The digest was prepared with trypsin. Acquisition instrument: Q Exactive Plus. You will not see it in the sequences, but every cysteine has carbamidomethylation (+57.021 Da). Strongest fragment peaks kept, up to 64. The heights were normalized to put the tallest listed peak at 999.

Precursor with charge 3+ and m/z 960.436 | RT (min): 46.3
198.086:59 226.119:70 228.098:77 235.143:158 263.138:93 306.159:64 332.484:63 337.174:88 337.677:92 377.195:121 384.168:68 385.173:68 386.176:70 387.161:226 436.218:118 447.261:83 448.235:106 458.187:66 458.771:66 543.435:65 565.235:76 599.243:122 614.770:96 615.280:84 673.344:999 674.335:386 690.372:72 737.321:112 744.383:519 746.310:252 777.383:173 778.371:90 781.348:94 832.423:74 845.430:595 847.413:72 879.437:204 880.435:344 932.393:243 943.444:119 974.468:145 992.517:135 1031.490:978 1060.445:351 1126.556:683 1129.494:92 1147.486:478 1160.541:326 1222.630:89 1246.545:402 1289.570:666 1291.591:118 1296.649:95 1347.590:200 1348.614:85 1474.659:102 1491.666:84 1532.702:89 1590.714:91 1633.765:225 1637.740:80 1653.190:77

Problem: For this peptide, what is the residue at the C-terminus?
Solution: Arginine, written R.

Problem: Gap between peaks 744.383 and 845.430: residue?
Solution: Difference 101.047, in line with threonine (T) (residue mass 101.048).

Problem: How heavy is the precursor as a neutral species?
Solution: 2878.286 Da, which is the difference m/z − 1.00728 multiplied by 3.

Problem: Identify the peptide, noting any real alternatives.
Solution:
  RDDPDFWQSVTGSVEEGETAPQAAMR 99%

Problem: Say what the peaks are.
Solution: 306.159 [y2 +MR], 377.195 [y3 +A], 448.235 [y4 +A], 673.344 [y6 +PQ], 337.174 [y6 2+], 744.383 [y7 +A], 845.430 [y8 +T], 974.468 [y9 +E], 1031.490 [y10 +G], 1160.541 [y11 +E], 1289.570 [y12 +E], 1532.702 [y15 +GSV], 1633.765 [y16 +T], 387.161 [b3 +RDD], 599.243 [b5 +PD], 746.310 [b6 +F], 932.393 [b7 +W], 1060.445 [b8 +Q], 1147.486 [b9 +S], 1246.545 [b10 +V], 1347.590 [b11 +T], 1491.666 [b13 +GS], 1590.714 [b14 +V], 458.187 [b7-NH3 2+], 565.235 [b9-H2O 2+], 614.770 [b10-H2O 2+], 737.321 [b13-H2O 2+], 226.119 [PQ internal]